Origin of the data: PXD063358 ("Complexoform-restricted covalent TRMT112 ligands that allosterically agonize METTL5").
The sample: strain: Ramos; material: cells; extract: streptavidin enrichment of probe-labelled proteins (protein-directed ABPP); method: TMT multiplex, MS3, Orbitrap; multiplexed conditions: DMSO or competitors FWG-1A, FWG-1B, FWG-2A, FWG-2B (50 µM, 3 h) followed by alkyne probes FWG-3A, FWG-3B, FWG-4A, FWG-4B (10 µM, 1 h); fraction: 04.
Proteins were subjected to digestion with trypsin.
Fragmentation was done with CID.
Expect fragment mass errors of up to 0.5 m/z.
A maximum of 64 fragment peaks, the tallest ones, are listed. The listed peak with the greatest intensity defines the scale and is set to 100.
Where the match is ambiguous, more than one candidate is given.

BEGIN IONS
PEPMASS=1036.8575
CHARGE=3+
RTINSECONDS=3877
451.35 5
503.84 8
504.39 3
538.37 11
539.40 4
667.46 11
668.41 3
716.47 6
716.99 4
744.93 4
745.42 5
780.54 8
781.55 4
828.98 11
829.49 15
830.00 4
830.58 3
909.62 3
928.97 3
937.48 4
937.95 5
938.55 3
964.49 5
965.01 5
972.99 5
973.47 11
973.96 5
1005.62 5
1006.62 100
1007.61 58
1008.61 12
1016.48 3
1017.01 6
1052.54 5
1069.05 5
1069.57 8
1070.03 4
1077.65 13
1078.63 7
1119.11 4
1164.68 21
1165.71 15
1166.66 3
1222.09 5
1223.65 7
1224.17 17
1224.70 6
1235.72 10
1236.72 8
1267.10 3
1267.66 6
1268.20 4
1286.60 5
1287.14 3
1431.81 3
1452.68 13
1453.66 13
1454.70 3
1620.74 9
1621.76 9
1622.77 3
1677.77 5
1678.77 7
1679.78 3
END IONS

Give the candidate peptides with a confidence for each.
SEEETSPLVTHQNPAGPVASAPELESK(tmtpro) [99%]

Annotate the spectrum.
[(451.35, "y_1"), (503.84, "y_6++"), (538.37, "y_2"), (667.46, "y_3"), (668.41, "y_3 isotope"), (716.47, "y_11++"), (744.93, "y_12++"), (780.54, "y_4"), (781.55, "y_4 isotope"), (828.98, "y_14++"), (909.62, "y_5"), (937.48, "b_18++"), (972.99, "b_19++"), (1006.62, "y_6"), (1007.61, "y_6 isotope"), (1016.48, "b_20++"), (1069.05, "y_18++"), (1077.65, "y_7"), (1078.63, "y_7 isotope"), (1164.68, "y_8"), (1165.71, "y_8 isotope"), (1224.17, "y_21++"), (1235.72, "y_9"), (1236.72, "y_9 isotope"), (1431.81, "y_11"), (1452.68, "b_13"), (1453.66, "b_13 isotope"), (1620.74, "b_15"), (1621.76, "b_15 isotope"), (1677.77, "b_16"), (1678.77, "b_16 isotope")]

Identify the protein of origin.
Neutral amino acid transporter A (SLC1A4, P43007), residues 502 to 528.

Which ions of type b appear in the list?
b13, b15, b16, b18, b19 and b20.

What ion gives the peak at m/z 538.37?
The ion observed at m/z 538.37 is y_2. It represents the last 2 residues (SK), charge 1+.

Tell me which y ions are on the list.
y1, y2, y3, y4, y5, y6, y7, y8, y9, y11, y12, y14, y18 and y21.